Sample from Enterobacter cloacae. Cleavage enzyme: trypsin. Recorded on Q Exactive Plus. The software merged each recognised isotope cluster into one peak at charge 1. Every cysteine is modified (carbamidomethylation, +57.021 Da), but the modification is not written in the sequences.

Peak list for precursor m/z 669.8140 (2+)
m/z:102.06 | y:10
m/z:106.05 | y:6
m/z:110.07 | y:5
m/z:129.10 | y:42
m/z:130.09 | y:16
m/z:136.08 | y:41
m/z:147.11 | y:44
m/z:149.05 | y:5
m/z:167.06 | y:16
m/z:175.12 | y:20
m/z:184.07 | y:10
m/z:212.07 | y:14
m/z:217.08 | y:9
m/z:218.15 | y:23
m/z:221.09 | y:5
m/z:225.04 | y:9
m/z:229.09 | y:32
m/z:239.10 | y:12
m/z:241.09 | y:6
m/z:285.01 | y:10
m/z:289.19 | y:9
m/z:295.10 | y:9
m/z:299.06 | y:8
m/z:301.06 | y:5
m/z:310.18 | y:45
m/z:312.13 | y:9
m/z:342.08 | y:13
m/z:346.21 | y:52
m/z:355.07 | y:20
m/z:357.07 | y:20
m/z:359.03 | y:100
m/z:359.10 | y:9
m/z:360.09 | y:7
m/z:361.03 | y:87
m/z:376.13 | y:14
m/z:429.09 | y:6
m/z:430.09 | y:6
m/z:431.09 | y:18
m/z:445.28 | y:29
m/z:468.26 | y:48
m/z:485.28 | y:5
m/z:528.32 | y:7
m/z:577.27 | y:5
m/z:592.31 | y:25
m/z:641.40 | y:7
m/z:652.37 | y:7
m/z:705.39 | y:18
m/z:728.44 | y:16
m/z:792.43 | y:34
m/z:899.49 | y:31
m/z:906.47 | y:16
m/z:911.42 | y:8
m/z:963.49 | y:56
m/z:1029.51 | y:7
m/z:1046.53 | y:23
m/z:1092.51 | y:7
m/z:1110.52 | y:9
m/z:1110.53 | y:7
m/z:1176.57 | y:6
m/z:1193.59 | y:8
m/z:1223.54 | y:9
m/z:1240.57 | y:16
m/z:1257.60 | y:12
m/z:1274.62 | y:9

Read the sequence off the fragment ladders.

With a charge of 2+, the precursor at m/z 669.8140 amounts to 1337.613 Da as a neutral molecule.

y ladder, read from the C-terminal end, beginning with water plus a proton (19.018):
y1 147.11: +128.09 = K
y2 218.15: +71.04 = A
y3 289.19: +71.04 = A
y4 346.21: +57.02 = G
y5 445.28: +99.07 = V
y6 592.31: +147.03 = M(+15.99)
y7 705.39: +113.08 = L/I
y8 792.43: +87.04 = S
y9 906.47: +114.04 = N
y10 963.49: +57.02 = G
y11 1110.53: +147.04 = M(+15.99)
Last y ion to MH+: 228.09 = a gap that could be M + P, or N + N

b series from the N-terminal end, starting value H+ (1.007):
b2 229.09: +228.08 = a gap that could be M + P, or N + N
b3 376.13: +147.04 = M(+15.99)

Sequence with mass gaps: [228.08]M(ox)GNSLM(ox)VGAAK. Each L may be isoleucine.

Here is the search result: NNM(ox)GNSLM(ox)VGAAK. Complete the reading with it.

NN weighs 228.086, for the gap of 228.08.
The whole peptide comes to 1337.607 Da, against 1337.613 measured.

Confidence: 99%
Fragment ions: 147.11 [y1], 218.15 [y2], 289.19 [y3], 346.21 [y4], 445.28 [y5], 592.31 [y6], 705.39 [y7], 792.43 [y8], 906.47 [y9], 963.49 [y10], 1110.53 [y11], 229.09 [b2], 376.13 [b3], 129.10 [y1-H2O], 130.09 [y1-NH3], 528.32 [y6-CH4SO], 641.40 [y7-CH4SO], 728.44 [y8-CH4SO], 899.49 [y10-CH4SO], 1046.53 [y11-CH4SO], 1092.51 [y11-H2O], 212.07 [b2-NH3], 312.13 [b3-CH4SO]